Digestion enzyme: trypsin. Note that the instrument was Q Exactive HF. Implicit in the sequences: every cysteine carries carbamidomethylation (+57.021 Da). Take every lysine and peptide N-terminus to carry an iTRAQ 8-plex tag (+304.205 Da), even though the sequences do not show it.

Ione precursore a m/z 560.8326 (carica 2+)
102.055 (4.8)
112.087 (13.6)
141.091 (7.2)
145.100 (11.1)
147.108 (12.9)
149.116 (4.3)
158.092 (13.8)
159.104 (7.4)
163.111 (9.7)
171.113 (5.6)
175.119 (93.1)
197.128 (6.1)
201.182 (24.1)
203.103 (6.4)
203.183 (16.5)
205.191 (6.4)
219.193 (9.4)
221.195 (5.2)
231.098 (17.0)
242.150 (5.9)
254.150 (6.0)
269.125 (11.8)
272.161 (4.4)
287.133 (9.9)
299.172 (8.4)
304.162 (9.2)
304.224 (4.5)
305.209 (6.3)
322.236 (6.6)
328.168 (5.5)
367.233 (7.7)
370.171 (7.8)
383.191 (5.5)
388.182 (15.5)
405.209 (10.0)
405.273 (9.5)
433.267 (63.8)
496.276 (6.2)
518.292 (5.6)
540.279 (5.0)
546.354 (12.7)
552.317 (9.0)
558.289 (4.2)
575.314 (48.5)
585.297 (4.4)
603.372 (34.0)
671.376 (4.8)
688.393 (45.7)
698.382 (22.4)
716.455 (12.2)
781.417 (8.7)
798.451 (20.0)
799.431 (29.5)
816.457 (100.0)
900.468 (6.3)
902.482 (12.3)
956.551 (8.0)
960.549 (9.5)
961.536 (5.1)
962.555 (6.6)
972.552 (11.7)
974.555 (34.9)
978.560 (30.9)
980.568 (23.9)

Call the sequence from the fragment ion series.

The precursor ion (m/z 560.8326, charge 2+) has a neutral mass of 1119.651 Da.

y ladder, read from the C-terminal end, beginning with water plus a proton (19.018):
y1 175.119: +156.101 = R
y2 304.162: +129.043 = E
y3 405.209: +101.047 = T
y4 518.292: +113.083 = L/I
y5 575.314: +57.022 = G
y6 688.393: +113.079 = L/I
Taking the last y ion from MH+ leaves 432.26 = Q with the terminal +304.21

b ions: N-terminus first, starting mass one proton (1.007):
b1 433.267: +432.260 = Q with the terminal +304.21
b2 546.354: +113.087 = L/I
b3 603.372: +57.018 = G
b4 716.455: +113.083 = L/I
Last b -> MH+ - H2O (whole peptide): 386.19 = an unresolved gap

The sequence assigned to this spectrum is QLGLTER, and its computed mass is 1119.655 Da. Caveat: nothing in these steps tells L from I.

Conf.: 99%
Peak identities:
y1 175.12
y2 304.16
y3 405.21
y4 518.29
y5 575.31
y6 688.39
b1 433.27
b2 546.35
b3 603.37
b4 716.46
y1-NH3 158.09
y2-NH3 287.13
y3-NH3 388.18
y5-NH3 558.29
y6-NH3 671.38
a1 405.27
precursor-NH3^2+ 552.32
internal LG 171.11
internal TE-CO 203.10
internal TE 231.10
internal GLT-H2O 254.15
internal GLT 272.16
immonium E 102.06
immonium R-NH3 112.09